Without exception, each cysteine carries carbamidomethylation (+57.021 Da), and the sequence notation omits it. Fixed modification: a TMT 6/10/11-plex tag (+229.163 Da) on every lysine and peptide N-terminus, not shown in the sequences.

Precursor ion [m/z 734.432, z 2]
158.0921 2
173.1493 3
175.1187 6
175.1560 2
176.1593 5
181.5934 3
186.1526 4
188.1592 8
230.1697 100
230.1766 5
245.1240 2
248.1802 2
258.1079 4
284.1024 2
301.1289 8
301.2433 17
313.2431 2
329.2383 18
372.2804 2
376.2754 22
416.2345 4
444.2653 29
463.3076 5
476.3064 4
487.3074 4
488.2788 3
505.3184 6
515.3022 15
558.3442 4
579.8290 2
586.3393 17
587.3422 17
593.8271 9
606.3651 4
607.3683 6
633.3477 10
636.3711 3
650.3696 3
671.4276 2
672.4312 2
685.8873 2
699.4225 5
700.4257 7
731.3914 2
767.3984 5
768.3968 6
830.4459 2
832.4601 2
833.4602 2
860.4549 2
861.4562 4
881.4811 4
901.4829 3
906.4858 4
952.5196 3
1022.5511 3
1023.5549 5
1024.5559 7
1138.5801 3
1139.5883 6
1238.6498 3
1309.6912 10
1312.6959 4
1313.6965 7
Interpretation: VFTGTGNVSK
Confidence in the match: 0.70
Observed mass: 1466.849 Da
Ions assigned:
| m/z | ion |
|---|---|
| 230.1697 | intact tag |
| 301.2433 | a1 |
| 329.2383 | b1 |
| 376.2754 | y1 |
| 463.3076 | y2 |
| 476.3064 | b2 |
| 906.4858 | b7 |

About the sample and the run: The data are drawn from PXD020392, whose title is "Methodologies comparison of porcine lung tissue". Source organism: Sus scrofa domesticus. Protease: trypsin. Precursors were fragmented using HCD; instrument: Orbitrap Fusion Lumos.